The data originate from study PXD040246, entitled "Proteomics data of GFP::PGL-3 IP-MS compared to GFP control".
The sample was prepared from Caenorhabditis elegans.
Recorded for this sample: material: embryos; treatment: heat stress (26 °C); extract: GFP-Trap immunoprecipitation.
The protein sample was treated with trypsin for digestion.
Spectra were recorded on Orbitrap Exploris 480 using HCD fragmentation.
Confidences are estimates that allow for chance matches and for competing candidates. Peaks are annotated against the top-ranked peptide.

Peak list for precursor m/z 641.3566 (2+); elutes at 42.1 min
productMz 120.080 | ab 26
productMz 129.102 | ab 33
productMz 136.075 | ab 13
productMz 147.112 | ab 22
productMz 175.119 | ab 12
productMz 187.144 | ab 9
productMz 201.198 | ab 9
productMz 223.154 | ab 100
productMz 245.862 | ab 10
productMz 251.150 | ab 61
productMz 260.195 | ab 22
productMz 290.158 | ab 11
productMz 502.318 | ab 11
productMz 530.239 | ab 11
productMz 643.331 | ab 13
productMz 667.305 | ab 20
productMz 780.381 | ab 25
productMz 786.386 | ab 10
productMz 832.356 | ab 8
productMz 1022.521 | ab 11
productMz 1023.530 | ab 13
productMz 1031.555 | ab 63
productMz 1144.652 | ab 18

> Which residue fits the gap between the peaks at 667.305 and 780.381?
Subtraction gives 113.076, which matches the residue mass of leucine or isoleucine (L/I) (113.084).

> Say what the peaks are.
y1-H2O+ 129.10; y1+ 147.11; a2+ 223.15; b2+ 251.15; y2+ 260.20; y4+ 502.32; b6+ 667.31; b7+ 780.38; b9+ 1022.52; b9+ isotope 1023.53; y9+ 1031.56; y10+ 1144.65

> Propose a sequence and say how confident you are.
HISDVDILELK - 99%

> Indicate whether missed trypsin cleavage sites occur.
Missed cleavages: none.

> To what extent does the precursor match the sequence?
Calc. m/z 641.3561, error +0.8 ppm.

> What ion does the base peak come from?
m/z 223.154 = a2+; the first 2 residues (HI), charge 1+, minus CO.